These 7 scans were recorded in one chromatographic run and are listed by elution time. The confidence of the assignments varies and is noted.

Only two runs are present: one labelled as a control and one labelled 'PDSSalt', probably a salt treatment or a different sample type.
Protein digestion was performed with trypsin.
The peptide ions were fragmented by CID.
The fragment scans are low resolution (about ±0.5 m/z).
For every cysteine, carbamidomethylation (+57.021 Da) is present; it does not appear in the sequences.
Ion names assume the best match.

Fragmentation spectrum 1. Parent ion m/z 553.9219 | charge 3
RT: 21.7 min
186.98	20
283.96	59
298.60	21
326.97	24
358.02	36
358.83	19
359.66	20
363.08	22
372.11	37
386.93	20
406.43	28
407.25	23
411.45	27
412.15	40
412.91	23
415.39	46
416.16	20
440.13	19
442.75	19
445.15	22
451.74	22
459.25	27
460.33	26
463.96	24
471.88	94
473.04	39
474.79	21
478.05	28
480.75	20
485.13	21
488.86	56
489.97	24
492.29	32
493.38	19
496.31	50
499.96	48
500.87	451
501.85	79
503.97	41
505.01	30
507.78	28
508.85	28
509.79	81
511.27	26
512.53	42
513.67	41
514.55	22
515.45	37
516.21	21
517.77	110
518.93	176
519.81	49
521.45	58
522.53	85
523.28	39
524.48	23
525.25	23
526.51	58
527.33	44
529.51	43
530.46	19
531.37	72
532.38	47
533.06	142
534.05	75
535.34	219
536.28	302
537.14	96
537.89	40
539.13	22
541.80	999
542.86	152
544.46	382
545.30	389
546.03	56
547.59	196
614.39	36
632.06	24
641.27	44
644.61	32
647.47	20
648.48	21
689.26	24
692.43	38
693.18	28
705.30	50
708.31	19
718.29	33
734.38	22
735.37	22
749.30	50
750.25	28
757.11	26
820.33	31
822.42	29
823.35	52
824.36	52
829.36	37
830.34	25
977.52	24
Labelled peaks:
500.87 → b(9)-18^2
547.59 → precursor-18^3
509.79 → b(9)^2
641.27 → y(5)
829.36 → y(7)
614.39 → b(5)
First choice: RELSQTDSTYDSEK at M+1
ID confidence: high, 98%

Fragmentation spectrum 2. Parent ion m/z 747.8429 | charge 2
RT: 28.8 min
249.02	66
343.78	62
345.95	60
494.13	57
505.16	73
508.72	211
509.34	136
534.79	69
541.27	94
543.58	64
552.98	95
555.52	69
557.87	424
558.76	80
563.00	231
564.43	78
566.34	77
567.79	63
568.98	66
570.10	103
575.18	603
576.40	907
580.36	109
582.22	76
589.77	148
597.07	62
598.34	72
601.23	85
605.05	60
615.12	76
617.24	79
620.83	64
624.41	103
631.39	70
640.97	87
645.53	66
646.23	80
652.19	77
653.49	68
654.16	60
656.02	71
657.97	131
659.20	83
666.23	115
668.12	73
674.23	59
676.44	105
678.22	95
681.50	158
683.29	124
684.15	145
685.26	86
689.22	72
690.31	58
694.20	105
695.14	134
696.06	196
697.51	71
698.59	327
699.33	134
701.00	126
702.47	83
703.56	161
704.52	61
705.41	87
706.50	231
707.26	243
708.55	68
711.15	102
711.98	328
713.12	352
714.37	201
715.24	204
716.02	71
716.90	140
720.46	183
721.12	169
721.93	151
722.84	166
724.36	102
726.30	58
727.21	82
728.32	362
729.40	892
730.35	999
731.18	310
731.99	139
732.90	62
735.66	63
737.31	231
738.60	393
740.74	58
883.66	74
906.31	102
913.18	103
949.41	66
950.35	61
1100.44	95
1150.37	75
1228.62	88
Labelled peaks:
738.60 → precursor-18^2
695.14 → y(7)
624.41 → y(6)
652.19 → b(6)
249.02 → b(2)-18
First choice: HEQGEAFAASGYAR at M+1
ID confidence: low, 60%

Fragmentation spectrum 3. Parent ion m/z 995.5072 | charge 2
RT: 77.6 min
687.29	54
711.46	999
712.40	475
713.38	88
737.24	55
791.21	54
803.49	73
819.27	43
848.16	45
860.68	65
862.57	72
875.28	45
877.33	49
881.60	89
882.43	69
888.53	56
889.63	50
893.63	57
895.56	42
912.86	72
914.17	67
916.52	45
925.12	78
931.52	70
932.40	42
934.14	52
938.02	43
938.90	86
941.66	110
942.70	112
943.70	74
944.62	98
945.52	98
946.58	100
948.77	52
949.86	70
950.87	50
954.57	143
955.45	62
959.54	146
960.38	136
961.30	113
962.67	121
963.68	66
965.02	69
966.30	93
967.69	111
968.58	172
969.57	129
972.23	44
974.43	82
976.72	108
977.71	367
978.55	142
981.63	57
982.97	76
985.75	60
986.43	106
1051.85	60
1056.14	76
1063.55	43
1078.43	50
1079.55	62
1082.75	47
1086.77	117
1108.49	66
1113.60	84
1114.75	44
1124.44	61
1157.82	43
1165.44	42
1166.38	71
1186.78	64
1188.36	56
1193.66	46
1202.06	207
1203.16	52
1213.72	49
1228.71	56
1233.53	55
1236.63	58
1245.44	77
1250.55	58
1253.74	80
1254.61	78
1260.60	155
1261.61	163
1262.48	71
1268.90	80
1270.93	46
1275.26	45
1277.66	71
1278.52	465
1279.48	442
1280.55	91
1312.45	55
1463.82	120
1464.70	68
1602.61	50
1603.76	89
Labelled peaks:
711.46 → y(7)
712.40 → y(7) isotope
1278.52 → b(11)
1279.48 → b(11) isotope
1261.61 → b(11)-17
1260.60 → b(11)-18
945.52 → y(17)^2
881.60 → y(9)
1262.48 → b(11)-17 isotope
1108.49 → b(9)
1602.61 → b(15)
1193.66 → y(12)-18
875.28 → b(7)-18
1165.44 → b(10)
First choice: VTFEWDDSQGIPGAVLVR at M+1
ID confidence: low, 60%

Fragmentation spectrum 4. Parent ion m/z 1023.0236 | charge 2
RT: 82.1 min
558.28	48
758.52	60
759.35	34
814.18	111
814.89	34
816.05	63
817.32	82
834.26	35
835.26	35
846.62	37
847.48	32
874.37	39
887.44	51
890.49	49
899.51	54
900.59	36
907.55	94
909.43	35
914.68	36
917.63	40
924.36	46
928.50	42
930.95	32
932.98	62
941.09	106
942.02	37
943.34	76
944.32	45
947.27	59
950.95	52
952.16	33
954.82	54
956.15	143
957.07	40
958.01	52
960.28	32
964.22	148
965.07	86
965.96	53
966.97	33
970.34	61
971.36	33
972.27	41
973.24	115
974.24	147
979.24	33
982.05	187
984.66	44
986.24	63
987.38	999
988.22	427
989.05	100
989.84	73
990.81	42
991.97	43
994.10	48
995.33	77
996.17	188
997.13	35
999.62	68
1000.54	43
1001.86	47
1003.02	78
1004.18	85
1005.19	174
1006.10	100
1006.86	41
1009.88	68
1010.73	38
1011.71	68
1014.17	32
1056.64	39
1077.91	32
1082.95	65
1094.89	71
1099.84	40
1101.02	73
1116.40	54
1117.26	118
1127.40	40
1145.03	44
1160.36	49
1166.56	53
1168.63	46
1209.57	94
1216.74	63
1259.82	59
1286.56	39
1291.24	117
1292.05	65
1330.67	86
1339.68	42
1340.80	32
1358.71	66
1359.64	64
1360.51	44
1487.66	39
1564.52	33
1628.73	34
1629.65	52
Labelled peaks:
1330.67 → y(12)-17
943.34 → b(10)
1216.74 → y(11)
758.52 → y(7)
887.44 → y(8)
558.28 → y(5)
944.32 → b(10) isotope
1339.68 → b(14)-18
1056.64 → b(11)
1286.56 → b(13)
759.35 → y(7) isotope
1340.80 → b(14)-18 isotope
First choice: GGILGVAEMDLTEAEAAQLR at M+1
ID confidence: medium, 70%
Other contenders: AGVLGVAEMDLTEAEAAQLR at M+1 - very low, 30%
The fragments do not clearly separate these candidates.

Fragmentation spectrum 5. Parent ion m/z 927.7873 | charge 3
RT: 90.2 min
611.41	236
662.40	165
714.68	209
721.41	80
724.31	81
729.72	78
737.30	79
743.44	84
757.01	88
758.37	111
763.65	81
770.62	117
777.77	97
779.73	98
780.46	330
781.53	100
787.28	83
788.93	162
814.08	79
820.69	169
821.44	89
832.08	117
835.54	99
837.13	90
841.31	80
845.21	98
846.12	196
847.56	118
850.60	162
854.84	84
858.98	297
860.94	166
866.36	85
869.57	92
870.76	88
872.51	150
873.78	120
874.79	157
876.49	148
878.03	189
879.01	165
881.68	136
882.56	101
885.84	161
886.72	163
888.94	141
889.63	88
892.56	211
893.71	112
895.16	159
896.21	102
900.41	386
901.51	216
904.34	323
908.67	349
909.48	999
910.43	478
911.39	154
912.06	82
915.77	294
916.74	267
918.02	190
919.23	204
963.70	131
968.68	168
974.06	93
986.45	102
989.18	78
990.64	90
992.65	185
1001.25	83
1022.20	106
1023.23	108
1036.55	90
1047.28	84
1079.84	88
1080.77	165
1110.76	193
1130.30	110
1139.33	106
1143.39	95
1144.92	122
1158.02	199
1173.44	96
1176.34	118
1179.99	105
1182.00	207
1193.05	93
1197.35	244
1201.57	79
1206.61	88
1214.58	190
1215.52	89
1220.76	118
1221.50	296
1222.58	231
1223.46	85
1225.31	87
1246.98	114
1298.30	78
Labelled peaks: no assignments
First choice: unassigned

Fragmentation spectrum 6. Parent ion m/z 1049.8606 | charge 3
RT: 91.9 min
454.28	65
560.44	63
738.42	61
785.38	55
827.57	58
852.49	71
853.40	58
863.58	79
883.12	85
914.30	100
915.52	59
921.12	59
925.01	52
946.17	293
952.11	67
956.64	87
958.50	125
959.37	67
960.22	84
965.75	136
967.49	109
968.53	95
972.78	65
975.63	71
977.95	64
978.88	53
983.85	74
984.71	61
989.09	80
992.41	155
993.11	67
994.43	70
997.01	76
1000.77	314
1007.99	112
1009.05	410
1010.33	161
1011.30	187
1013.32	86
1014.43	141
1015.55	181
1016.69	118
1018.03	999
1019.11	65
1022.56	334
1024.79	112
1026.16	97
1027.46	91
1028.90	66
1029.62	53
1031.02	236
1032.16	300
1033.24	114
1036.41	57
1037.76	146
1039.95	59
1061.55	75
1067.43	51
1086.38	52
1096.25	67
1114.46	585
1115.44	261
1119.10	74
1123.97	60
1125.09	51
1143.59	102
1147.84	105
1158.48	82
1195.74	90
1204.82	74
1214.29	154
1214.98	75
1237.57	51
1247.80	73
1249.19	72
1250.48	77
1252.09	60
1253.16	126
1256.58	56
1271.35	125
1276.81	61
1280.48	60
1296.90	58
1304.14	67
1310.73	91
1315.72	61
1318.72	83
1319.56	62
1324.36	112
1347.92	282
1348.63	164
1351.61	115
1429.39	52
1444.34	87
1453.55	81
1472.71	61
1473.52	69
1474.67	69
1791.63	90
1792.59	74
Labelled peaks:
946.17 → b(19)^2
1015.55 → y(8)
1253.16 → b(24)-18^2
1016.69 → y(8) isotope
1143.59 → y(9)
1195.74 → b(23)-18^2
956.64 → b(10)-18
1318.72 → b(25)^2
1061.55 → b(11)
1204.82 → b(23)^2
852.49 → y(7)
1474.67 → b(15)
1472.71 → y(12)
1256.58 → y(10)
First choice: LSSQSLSGTLSGDIQSLSELQYLDLSYNK at M+1
ID confidence: fairly high, 85%

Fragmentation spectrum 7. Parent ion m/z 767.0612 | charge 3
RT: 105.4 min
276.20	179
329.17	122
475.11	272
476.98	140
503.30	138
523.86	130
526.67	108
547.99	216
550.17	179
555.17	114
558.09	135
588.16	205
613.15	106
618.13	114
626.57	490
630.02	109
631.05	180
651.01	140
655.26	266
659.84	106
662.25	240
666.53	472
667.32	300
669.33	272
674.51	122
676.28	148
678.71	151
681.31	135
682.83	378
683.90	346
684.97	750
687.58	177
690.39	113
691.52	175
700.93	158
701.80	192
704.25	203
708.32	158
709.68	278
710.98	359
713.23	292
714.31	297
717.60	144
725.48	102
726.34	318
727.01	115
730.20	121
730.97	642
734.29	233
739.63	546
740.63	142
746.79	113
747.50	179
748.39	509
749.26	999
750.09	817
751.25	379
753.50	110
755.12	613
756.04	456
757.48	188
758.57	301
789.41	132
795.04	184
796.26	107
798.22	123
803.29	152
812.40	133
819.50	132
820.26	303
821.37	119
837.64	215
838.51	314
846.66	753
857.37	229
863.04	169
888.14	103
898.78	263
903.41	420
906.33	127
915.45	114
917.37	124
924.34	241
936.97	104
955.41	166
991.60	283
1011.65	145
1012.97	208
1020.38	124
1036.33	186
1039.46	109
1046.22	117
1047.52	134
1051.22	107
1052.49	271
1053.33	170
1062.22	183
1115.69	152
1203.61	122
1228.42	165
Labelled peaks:
846.66 → y(14)^2
739.63 → y(12)^2
626.57 → y(10)^2
666.53 → y(5)
903.41 → y(15)^2
682.83 → y(11)^2
820.26 → b(7)
1062.22 → b(18)^2
276.20 → y(2)
1011.65 → b(17)^2
503.30 → y(4)
523.86 → b(9)^2
821.37 → b(7) isotope
915.45 → b(8)-18
First choice: ETDFIDVLLSIQQEYNLTR at M+2
ID confidence: fairly high, 95%